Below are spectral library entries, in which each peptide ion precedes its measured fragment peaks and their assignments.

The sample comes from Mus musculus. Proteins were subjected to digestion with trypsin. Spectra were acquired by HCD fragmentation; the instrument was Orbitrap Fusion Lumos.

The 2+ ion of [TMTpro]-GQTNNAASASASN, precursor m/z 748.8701
mz 103.127 | abundance 3 / mz 113.524 | abundance 3 / mz 118.553 | abundance 3 / mz 125.148 | abundance 4 / mz 135.236 | abundance 4 / mz 141.066 | abundance 4 / mz 141.232 | abundance 4 / mz 141.362 | abundance 4 / mz 144.984 | abundance 4 / mz 159.076 | abundance 8
mz 162.078 | abundance 5 / mz 178.257 | abundance 100 / mz 178.267 | abundance 32 / mz 202.082 | abundance 6 | ann y2-H2O / mz 203.066 | abundance 12 | ann y2-NH3 / mz 210.740 | abundance 4 / mz 212.103 | abundance 6 / mz 220.093 | abundance 15 | ann y2 / mz 228.098 | abundance 5 / mz 236.936 | abundance 6
mz 239.941 | abundance 5 / mz 246.108 | abundance 7 / mz 273.120 | abundance 5 | ann y3-H2O / mz 291.130 | abundance 6 | ann y3 / mz 330.695 | abundance 5 / mz 367.188 | abundance 8 / mz 410.218 | abundance 18 / mz 410.720 | abundance 29 / mz 436.729 | abundance 6 / mz 437.222 | abundance 12
mz 445.736 | abundance 30 / mz 446.238 | abundance 52 / mz 454.379 | abundance 6 / mz 591.343 | abundance 7 | ann b3 / mz 695.260 | abundance 6 / mz 705.382 | abundance 9 | ann b4 / mz 819.434 | abundance 10 | ann b5 / mz 890.468 | abundance 10 | ann b6 / mz 961.499 | abundance 8 | ann b7 / mz 1083.362 | abundance 6
Match confidence: near certain, 99%

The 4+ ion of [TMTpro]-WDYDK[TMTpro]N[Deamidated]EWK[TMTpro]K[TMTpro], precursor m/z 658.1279
mz 110.071 | abundance 18 / mz 173.150 | abundance 14 / mz 178.259 | abundance 37 / mz 230.170 | abundance 70 / mz 232.177 | abundance 20 / mz 305.215 | abundance 33 | ann intact tag / mz 323.225 | abundance 16 / mz 388.289 | abundance 14 / mz 451.320 | abundance 62 | ann y1 / mz 491.294 | abundance 20 | ann b1
mz 522.357 | abundance 10 / mz 535.354 | abundance 16 | ann y3++ / mz 582.696 | abundance 15 | ann y6+++ / mz 599.877 | abundance 82 | ann y4++ / mz 606.322 | abundance 33 | ann b2 / mz 617.878 | abundance 11 / mz 660.405 | abundance 39 / mz 675.394 | abundance 10 | ann y8+++ / mz 716.376 | abundance 57 | ann b6++ / mz 775.762 | abundance 11
mz 780.892 | abundance 11 | ann b7++ / mz 800.778 | abundance 16 / mz 823.788 | abundance 36 / mz 824.121 | abundance 69 / mz 825.459 | abundance 100 / mz 851.423 | abundance 10 / mz 884.413 | abundance 40 | ann b4 / mz 1038.609 | abundance 14 / mz 1042.625 | abundance 10 / mz 1043.626 | abundance 16
mz 1044.630 | abundance 19 / mz 1146.601 | abundance 10 / mz 1151.620 | abundance 11 / mz 1152.113 | abundance 28 / mz 1155.112 | abundance 32 / mz 1160.126 | abundance 54 / mz 1198.750 | abundance 9 | ann y4 / mz 1272.608 | abundance 12 / mz 1276.625 | abundance 13 / mz 1277.627 | abundance 16
Match confidence: near certain, 99%

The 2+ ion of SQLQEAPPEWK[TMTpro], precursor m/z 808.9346
mz 101.071 | abundance 4 | ann immonium Q / mz 105.066 | abundance 4 / mz 178.265 | abundance 4 / mz 181.061 | abundance 5 / mz 198.088 | abundance 3 | ann b2-H2O / mz 199.108 | abundance 3 | ann internal-PE-CO / mz 216.098 | abundance 38 | ann b2 / mz 225.123 | abundance 4 / mz 227.103 | abundance 4 | ann internal-PE / mz 230.171 | abundance 5
mz 241.082 | abundance 4 / mz 242.150 | abundance 14 | ann internal-QL / mz 258.108 | abundance 8 | ann internal-QE / mz 305.215 | abundance 4 | ann intact tag / mz 311.135 | abundance 4 | ann internal-QEA-H2O / mz 311.171 | abundance 3 | ann b3-H2O / mz 312.119 | abundance 6 / mz 324.155 | abundance 5 | ann internal-PPE / mz 329.146 | abundance 8 | ann internal-QEA / mz 329.182 | abundance 12 | ann b3
mz 353.183 | abundance 4 | ann internal-LQE-H2O / mz 371.193 | abundance 9 | ann internal-LQE / mz 388.288 | abundance 3 / mz 398.167 | abundance 4 / mz 432.251 | abundance 9 / mz 440.214 | abundance 3 | ann b4-NH3 / mz 451.320 | abundance 26 | ann y1 / mz 480.778 | abundance 34 | ann y5++ / mz 482.241 | abundance 4 / mz 528.245 | abundance 3
mz 586.285 | abundance 3 | ann b5 / mz 637.400 | abundance 28 | ann y2 / mz 731.388 | abundance 4 / mz 748.432 | abundance 4 | ann y3-H2O / mz 766.443 | abundance 14 | ann y3 / mz 804.426 | abundance 3 / mz 805.437 | abundance 3 / mz 863.496 | abundance 40 | ann y4 / mz 960.548 | abundance 100 | ann y5 / mz 1031.587 | abundance 9 | ann y6
Match confidence: near certain, 99%

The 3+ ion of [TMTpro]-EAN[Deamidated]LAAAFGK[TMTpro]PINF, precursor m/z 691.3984
mz 120.081 | abundance 61 | ann immonium F / mz 166.114 | abundance 12 / mz 175.119 | abundance 19 / mz 178.255 | abundance 18 / mz 178.265 | abundance 34 / mz 183.149 | abundance 52 | ann internal-PI-CO / mz 211.144 | abundance 28 | ann internal-PI / mz 230.170 | abundance 19 / mz 246.076 | abundance 12 / mz 263.102 | abundance 26 | ann y2-NH3
mz 280.129 | abundance 43 | ann y2 / mz 305.215 | abundance 44 | ann intact tag / mz 325.187 | abundance 30 | ann internal-PIN / mz 326.172 | abundance 17 / mz 353.209 | abundance 21 / mz 367.206 | abundance 36 / mz 388.288 | abundance 47 / mz 402.725 | abundance 37 / mz 418.299 | abundance 11 / mz 434.258 | abundance 21 | ann b1
mz 451.321 | abundance 12 / mz 490.267 | abundance 37 | ann y4 / mz 490.331 | abundance 38 | ann internal-GK[TMTpro] / mz 505.296 | abundance 19 | ann b2 / mz 620.322 | abundance 100 | ann b3 / mz 637.400 | abundance 39 | ann internal-FGK[TMTpro] / mz 662.328 | abundance 12 / mz 708.440 | abundance 12 | ann internal-AFGK[TMTpro] / mz 733.405 | abundance 71 | ann b4 / mz 777.962 | abundance 25
mz 791.959 | abundance 68 | ann b10++ / mz 804.443 | abundance 57 | ann b5 / mz 814.905 | abundance 13 / mz 815.407 | abundance 16 / mz 868.453 | abundance 18 / mz 875.480 | abundance 40 | ann b6 / mz 946.518 | abundance 33 | ann b7 / mz 965.001 | abundance 14 / mz 979.591 | abundance 18 | ann y6 / mz 1427.794 | abundance 11
Match confidence: near certain, 99%